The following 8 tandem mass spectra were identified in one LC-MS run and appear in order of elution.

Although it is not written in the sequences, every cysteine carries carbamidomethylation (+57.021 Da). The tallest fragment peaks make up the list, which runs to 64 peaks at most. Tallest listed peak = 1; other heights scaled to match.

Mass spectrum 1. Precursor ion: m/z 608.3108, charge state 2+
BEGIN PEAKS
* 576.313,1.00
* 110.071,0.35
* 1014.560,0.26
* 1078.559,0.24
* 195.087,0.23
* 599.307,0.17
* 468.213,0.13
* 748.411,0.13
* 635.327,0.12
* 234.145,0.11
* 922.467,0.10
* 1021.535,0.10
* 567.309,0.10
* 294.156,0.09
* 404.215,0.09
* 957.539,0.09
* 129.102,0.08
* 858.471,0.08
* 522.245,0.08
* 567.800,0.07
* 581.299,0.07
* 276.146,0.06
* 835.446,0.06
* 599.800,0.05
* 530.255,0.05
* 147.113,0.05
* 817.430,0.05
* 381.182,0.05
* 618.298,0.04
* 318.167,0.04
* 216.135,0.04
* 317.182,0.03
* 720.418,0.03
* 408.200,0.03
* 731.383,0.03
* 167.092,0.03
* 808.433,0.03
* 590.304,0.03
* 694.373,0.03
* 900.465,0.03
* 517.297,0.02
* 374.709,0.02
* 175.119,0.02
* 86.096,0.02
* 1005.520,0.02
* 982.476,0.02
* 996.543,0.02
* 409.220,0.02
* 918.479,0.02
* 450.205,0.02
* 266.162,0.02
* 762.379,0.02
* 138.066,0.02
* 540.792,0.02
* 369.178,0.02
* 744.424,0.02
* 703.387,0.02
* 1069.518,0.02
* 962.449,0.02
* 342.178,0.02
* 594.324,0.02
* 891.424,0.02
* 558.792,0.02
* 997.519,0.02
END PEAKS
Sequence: HGVNNLLSM(ox)SK
Match confidence: almost certain
Other possibilities: none found
Chemical formula: C50H86N16O17S; Measured neutral mass: 1214.607 Da; Order not shown by the fragments: none
Matched peaks: 86.096 (imm L/I) | 110.071 (imm H) | 129.102 (y1-H2O) | 147.113 (y1) | 167.092 (a2) | 195.087 (b2) | 216.135 (y2-H2O) | 234.145 (y2) | 266.162 (a3) | 276.146 (b3-H2O) | 294.156 (b3) | 317.182 (y3-CH4SO) | 318.167 (b6++) | 342.178 (internal-NNL) | 374.709 (b7++) | 381.182 (y3) | 404.215 (y4-CH4SO) | 408.200 (b4) | 409.220 (b8-H2O++) | 450.205 (y4-H2O) | 468.213 (y4) | 517.297 (y5-CH4SO) | 522.245 (b5) | 576.313 (precursor-CH4SO++) | 581.299 (y5) | 599.307 (precursor-H2O++) | 599.800 (precursor-NH3++) | 618.298 (b6-NH3) | 635.327 (b6) | 720.418 (a7) | 731.383 (b7-NH3) | 744.424 (y7-CH4SO) | 748.411 (b7) | 808.433 (y7) | 817.430 (b8-H2O) | 835.446 (b8) | 858.471 (y8-CH4SO) | 918.479 (b9-CH4SO) | 922.467 (y8) | 957.539 (y9-CH4SO) | 982.476 (b9) | 1014.560 (y10-CH4SO) | 1021.535 (y9) | 1069.518 (b10) | 1078.559 (y10)

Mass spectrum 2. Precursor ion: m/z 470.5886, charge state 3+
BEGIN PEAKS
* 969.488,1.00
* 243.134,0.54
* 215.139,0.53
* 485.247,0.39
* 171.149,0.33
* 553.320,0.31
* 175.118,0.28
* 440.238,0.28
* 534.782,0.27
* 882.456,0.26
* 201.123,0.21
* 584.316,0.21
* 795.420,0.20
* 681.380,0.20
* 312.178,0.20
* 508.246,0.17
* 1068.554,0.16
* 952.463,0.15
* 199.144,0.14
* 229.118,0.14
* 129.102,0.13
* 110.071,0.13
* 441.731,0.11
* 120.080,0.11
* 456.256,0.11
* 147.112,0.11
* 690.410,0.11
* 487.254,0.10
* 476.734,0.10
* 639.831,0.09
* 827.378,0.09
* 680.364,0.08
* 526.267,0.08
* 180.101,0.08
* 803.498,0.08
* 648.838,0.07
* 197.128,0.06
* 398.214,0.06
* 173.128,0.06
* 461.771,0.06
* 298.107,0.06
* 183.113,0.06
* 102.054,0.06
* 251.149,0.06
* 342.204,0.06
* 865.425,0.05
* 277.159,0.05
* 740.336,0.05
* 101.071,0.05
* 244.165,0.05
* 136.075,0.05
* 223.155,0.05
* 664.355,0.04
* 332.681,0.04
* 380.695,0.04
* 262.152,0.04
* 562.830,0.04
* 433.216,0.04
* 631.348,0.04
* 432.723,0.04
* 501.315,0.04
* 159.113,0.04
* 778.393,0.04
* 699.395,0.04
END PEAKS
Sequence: IEVVSSNQLQHR
Match confidence: almost certain
Other possibilities: none found
Chemical formula: C59H100N20O20; Measured neutral mass: 1408.744 Da; Order not shown by the fragments: none
Matched peaks: 101.071 (imm Q) | 102.054 (imm E) | 110.071 (imm H) | 171.149 (internal-VV-CO) | 175.118 (y1) | 199.144 (internal-VV) | 201.123 (internal-EV-CO) | 215.139 (a2) | 229.118 (internal-EV) | 243.134 (b2) | 312.178 (y2) | 332.681 (y5-NH3++) | 342.204 (b3) | 398.214 (y6++) | 432.723 (y7-H2O++) | 433.216 (y7-NH3++) | 440.238 (y3) | 441.731 (y7++) | 476.734 (y8-NH3++) | 485.247 (y8++) | 526.267 (y9-NH3++) | 534.782 (y9++) | 553.320 (y4) | 584.316 (y10++) | 639.831 (y11-H2O++) | 648.838 (y11++) | 664.355 (y5-NH3) | 681.380 (y5) | 778.393 (y6-NH3) | 795.420 (y6) | 865.425 (y7-NH3) | 882.456 (y7) | 952.463 (y8-NH3) | 969.488 (y8) | 1068.554 (y9)

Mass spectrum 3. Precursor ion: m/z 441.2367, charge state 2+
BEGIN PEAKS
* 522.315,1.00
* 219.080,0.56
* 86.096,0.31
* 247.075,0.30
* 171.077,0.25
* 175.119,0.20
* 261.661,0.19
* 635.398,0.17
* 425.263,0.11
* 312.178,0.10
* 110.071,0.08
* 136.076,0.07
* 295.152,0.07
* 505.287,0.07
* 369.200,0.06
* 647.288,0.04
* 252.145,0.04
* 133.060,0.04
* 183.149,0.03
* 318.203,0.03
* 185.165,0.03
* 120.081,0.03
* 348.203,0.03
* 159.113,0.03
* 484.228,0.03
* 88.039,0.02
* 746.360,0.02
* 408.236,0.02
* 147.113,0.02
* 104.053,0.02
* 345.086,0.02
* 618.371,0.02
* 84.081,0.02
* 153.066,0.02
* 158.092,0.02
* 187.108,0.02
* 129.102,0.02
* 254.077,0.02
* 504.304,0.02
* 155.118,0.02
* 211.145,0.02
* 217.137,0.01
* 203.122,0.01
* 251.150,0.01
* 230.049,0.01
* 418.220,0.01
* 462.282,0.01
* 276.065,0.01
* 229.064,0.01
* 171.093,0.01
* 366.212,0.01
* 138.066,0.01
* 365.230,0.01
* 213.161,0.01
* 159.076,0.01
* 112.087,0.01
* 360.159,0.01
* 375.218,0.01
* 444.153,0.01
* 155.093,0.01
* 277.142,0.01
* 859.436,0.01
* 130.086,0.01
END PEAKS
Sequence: DMLPLHR
Match confidence: almost certain
Other possibilities: none found
Chemical formula: C38H64N12O10S; Measured neutral mass: 880.459 Da; Order not shown by the fragments: D1-M2
Matched peaks: 86.096 (imm L/I) | 88.039 (a1) | 104.053 (imm M) | 110.071 (imm H) | 112.087 (imm R-NH3) | 158.092 (y1-NH3) | 175.119 (y1) | 183.149 (internal-LP-CO) | 211.145 (internal-LP) | 219.080 (a2) | 229.064 (b2-H2O) | 247.075 (b2) | 251.150 (internal-LH) | 261.661 (y4++) | 295.152 (y2-NH3) | 312.178 (y2) | 318.203 (y5++) | 348.203 (internal-PLH) | 360.159 (b3) | 408.236 (y3-NH3) | 425.263 (y3) | 504.304 (y4-H2O) | 505.287 (y4-NH3) | 522.315 (y4) | 618.371 (y5-NH3) | 635.398 (y5)

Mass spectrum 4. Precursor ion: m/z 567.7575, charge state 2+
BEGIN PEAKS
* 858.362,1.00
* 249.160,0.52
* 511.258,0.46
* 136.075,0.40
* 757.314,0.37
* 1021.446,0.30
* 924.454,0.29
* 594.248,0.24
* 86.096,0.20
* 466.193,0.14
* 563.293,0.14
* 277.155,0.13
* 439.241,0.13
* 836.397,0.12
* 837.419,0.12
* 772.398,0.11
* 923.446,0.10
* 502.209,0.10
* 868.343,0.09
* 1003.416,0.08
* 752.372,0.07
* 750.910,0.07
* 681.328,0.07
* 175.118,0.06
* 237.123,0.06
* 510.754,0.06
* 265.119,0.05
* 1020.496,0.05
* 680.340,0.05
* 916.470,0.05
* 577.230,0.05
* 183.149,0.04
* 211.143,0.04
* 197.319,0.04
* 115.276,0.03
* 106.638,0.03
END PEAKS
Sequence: LYTYQMCR
Match confidence: almost certain
Other possibilities: none found
Chemical formula: C49H75N13O14S2; Measured neutral mass: 1133.500 Da; Order not shown by the fragments: L1-Y2, M6-C7
Matched peaks: 86.096 (imm L/I) | 136.075 (imm Y) | 175.118 (y1) | 237.123 (internal-YT-CO) | 249.160 (a2) | 265.119 (internal-YT) | 277.155 (b2) | 466.193 (y3) | 502.209 (y7-H2O++) | 577.230 (y4-NH3) | 594.248 (y4) | 757.314 (y5) | 858.362 (y6) | 1003.416 (y7-H2O)

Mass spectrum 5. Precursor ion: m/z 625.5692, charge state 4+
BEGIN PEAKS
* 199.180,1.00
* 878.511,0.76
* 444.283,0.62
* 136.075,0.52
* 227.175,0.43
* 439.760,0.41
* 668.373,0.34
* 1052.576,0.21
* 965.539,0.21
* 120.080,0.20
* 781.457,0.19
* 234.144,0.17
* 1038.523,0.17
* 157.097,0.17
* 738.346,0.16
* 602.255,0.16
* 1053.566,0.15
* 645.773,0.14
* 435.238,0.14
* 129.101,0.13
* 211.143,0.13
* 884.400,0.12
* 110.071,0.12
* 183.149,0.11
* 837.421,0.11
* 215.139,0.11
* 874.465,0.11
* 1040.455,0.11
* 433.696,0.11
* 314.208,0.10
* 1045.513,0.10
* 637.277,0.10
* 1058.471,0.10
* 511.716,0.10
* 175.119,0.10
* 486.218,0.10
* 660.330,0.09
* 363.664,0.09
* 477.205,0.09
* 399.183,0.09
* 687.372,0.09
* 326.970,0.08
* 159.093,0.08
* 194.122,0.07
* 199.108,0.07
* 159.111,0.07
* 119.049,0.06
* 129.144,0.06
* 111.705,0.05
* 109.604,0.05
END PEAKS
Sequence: LLSPTDAGHFASSYSSPLSHPLSK
Match confidence: highly likely
Other possibilities: none found
Chemical formula: C112H171N29O36; Measured neutral mass: 2498.248 Da; Order not shown by the fragments: P4-Y14, S19-H20, P21-L22, S23-K24
Matched peaks: 110.071 (imm H) | 120.080 (imm F) | 129.101 (y1-H2O) | 136.075 (imm Y) | 183.149 (internal-PL-CO) | 199.108 (internal-PT) | 199.180 (a2) | 211.143 (internal-PL) | 227.175 (b2) | 234.144 (y2) | 314.208 (b3) | 435.238 (internal-PLSH) | 439.760 (y8++) | 444.283 (y4) | 668.373 (y6) | 781.457 (y7) | 878.511 (y8) | 965.539 (y9) | 1052.576 (y10)

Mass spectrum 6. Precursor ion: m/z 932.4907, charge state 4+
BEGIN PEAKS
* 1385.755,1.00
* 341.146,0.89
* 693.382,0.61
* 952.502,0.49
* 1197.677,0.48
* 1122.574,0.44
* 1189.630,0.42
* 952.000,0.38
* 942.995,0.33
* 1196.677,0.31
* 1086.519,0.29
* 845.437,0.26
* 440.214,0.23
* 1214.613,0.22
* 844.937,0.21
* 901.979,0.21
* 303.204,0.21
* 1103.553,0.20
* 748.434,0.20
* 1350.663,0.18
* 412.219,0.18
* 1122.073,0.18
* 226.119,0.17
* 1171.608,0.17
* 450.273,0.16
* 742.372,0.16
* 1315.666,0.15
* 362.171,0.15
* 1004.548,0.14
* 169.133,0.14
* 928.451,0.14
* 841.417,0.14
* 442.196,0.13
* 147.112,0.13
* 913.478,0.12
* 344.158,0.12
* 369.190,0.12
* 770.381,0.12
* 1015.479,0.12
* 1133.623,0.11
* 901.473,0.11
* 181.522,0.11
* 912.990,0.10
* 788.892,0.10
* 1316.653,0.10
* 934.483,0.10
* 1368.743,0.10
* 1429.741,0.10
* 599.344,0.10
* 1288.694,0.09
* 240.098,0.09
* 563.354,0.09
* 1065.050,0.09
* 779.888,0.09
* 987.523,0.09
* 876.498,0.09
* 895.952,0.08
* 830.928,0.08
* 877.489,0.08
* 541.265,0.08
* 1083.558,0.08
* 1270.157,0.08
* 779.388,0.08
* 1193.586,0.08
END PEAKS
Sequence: RPDGASSVASSAKPYTILTPQDVPVGQQQGQLFGVK
Match confidence: almost certain
Other possibilities: none found
Chemical formula: C164H264N46O53; Measured neutral mass: 3725.934 Da; Order not shown by the fragments: R1-D3, G4-V8, P14-I17, P20-D22, G26-Q27, G30-Q31, G34-V35
Matched peaks: 147.112 (y1) | 226.119 (internal-PQ) | 303.204 (y3) | 341.146 (internal-PQD) | 344.158 (internal-PYT-H2O) | 362.171 (internal-PYT) | 369.190 (b3) | 440.214 (internal-PQDV) | 442.196 (internal-TPQD) | 450.273 (y4) | 563.354 (y5) | 693.382 (y13++) | 748.434 (y7) | 770.381 (b8) | 779.388 (b16-H2O++) | 779.888 (b16-NH3++) | 841.417 (b9) | 844.937 (b17++) | 845.437 (b17++ M+1) | 876.498 (y8) | 901.473 (b18++) | 901.979 (b18++ M+1) | 912.990 (y17++) | 928.451 (b10) | 942.995 (b19-H2O++) | 952.000 (b19++) | 952.502 (b19++ M+1) | 987.523 (y9-NH3) | 1004.548 (y9) | 1015.479 (b11) | 1086.519 (b12) | 1122.073 (b22++) | 1122.574 (b22++ M+1) | 1171.608 (b23++) | 1189.630 (y11) | 1214.613 (b13) | 1288.694 (y12) | 1368.743 (y13-NH3) | 1385.755 (y13)

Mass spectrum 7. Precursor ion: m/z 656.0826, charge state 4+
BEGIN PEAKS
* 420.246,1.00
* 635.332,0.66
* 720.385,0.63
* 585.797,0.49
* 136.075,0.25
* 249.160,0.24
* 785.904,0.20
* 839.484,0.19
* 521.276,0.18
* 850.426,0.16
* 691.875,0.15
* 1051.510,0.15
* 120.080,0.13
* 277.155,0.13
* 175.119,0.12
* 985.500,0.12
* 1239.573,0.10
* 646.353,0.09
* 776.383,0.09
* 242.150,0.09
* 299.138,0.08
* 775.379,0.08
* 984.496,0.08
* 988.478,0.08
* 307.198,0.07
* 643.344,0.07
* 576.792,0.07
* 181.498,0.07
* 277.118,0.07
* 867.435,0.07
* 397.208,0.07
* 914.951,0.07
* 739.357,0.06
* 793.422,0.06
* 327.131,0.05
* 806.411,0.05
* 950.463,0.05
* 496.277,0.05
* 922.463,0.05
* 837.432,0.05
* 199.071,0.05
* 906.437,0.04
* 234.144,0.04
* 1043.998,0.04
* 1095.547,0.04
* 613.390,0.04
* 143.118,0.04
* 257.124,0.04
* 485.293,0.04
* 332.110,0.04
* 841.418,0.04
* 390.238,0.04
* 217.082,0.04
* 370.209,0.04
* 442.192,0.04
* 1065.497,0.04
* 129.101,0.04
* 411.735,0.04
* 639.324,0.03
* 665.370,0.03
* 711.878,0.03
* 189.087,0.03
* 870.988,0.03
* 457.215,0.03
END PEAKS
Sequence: YILQQFEEMGLVESDPEKPGRR
Match confidence: almost certain
Other possibilities: none found
Chemical formula: C115H181N31O37S; Measured neutral mass: 2620.301 Da; Order not shown by the fragments: Y1-I2, S14-D15, P16-E17, P19-R21
Matched peaks: 120.080 (imm F) | 136.075 (imm Y) | 175.119 (y1) | 189.087 (internal-ES-CO) | 199.071 (internal-ES-H2O) | 217.082 (internal-ES) | 242.150 (internal-LQ) | 249.160 (a2) | 257.124 (internal-QQ) | 277.118 (internal-FE) | 277.155 (b2) | 307.198 (y5++) | 332.110 (internal-ESD) | 370.209 (internal-LQQ) | 390.238 (b3) | 411.735 (y7-NH3++) | 420.246 (y7++) | 485.293 (y4) | 521.276 (y9++) | 576.792 (y10-H2O++) | 585.797 (y10++) | 613.390 (y5) | 635.332 (y11++) | 646.353 (b5) | 665.370 (internal-PEKPGR) | 691.875 (y12++) | 711.878 (y13-NH3++) | 720.385 (y13++) | 785.904 (y14++) | 793.422 (b6) | 839.484 (y7) | 841.418 (y15-H2O++) | 850.426 (y15++) | 906.437 (y16-NH3++) | 914.951 (y16++) | 922.463 (b7) | 988.478 (y17++) | 1043.998 (y18-NH3++) | 1051.510 (b8) | 1239.573 (b10)

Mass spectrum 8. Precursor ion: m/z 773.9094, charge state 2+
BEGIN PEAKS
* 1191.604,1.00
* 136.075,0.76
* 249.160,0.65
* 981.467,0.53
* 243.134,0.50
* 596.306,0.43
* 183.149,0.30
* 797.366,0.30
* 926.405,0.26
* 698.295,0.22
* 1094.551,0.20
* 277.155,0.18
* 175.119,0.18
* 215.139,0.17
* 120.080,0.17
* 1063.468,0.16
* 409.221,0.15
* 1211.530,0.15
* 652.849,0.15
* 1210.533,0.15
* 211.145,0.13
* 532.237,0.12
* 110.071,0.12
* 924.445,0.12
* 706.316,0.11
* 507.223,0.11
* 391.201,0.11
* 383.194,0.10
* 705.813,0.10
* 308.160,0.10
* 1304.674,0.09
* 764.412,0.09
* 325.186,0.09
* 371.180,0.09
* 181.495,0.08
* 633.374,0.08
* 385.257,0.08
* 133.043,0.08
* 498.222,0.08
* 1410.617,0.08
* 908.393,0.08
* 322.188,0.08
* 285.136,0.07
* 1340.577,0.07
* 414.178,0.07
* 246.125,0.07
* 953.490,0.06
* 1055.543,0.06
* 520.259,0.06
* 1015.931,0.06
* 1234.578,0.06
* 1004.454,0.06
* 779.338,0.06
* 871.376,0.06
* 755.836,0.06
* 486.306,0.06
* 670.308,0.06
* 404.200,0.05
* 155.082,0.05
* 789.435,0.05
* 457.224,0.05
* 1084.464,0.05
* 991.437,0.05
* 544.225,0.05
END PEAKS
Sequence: IELPLGCMFTPLR
Match confidence: almost certain
Other possibilities: none found
Chemical formula: C70H115N17O18S2; Measured neutral mass: 1545.804 Da; Order not shown by the fragments: I1-E2, P11-L12
Matched peaks: 120.080 (imm F) | 133.043 (imm C(cam)) | 175.119 (y1) | 215.139 (a2) | 243.134 (b2) | 385.257 (y3) | 486.306 (y4) | 596.306 (y10++) | 633.374 (y5) | 652.849 (y11++) | 764.412 (y6) | 924.445 (y7) | 981.467 (y8) | 1094.551 (y9) | 1191.604 (y10)

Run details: Sample origin: Toxoplasma gondii ME49. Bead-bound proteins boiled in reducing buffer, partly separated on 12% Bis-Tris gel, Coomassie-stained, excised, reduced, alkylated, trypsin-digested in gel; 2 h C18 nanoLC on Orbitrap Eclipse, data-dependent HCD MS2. The sample: strain: ME49; extract: in-gel tryptic digest. Digestion: trypsin. MS used: Orbitrap Eclipse.